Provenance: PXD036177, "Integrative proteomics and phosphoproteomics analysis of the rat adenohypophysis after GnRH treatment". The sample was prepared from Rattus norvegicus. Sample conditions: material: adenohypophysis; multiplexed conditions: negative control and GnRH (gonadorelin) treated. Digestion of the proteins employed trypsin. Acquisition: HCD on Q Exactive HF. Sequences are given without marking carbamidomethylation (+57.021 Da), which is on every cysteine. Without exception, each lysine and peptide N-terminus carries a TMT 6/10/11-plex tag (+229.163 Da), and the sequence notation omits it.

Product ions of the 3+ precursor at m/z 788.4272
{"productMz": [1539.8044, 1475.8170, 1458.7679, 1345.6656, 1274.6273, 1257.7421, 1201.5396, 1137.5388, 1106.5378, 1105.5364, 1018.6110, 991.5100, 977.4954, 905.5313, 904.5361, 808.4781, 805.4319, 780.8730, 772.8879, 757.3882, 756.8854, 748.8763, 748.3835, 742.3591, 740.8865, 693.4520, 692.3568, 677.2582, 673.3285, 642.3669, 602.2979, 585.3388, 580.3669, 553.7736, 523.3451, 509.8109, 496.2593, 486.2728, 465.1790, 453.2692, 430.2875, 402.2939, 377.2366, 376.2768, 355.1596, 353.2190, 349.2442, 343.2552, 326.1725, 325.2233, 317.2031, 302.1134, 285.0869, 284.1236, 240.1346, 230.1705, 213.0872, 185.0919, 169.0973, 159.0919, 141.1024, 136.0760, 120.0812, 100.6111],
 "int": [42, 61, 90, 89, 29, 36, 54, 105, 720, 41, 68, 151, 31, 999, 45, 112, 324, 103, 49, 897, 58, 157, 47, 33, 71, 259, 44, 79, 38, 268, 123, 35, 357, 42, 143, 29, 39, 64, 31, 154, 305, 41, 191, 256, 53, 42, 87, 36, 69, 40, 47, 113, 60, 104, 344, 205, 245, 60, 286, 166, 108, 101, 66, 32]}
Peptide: SIPDYWDPAALPDLGFK
Confidence: 0.99
Formula: C107[13C]8H169N21[15N]2O30 | Theoretical neutral mass: 2362.2615 Da | Precursor error: -0.7 ppm | Matched intensity: 70% | Protein match: Protein mono-ADP-ribosyltransferase PARP12 (Parp12, A6IET7) | Protein positions: 488-504 | Residues the ladder does not order: P3-D4, P8-A9
Peak identities:
120.0812,imm F
136.0760,imm Y
141.1024,int(PA-CO)
159.0919,imm W
169.0973,int(PA)
185.0919,int(PD-CO)
213.0872,int(PD)
230.1705,tag ion
240.1346,int(PAA)
284.1236,int(DPA)
302.1134,int(WD)
317.2031,b1
326.1725,int(IPD)
353.2190,int(PAAL)
355.1596,int(DPAA)
376.2768,y1
402.2939,a2
430.2875,b2
453.2692,y6++
465.1790,int(DYW)
509.8109,y7++
523.3451,y2
580.3669,y3
642.3669,b4
677.2582,int(PDYWD)
693.4520,y4
805.4319,b5
808.4781,y5
905.5313,y6
991.5100,b6
1018.6110,y7
1106.5378,b7
1257.7421,y10
1274.6273,b9
1345.6656,b10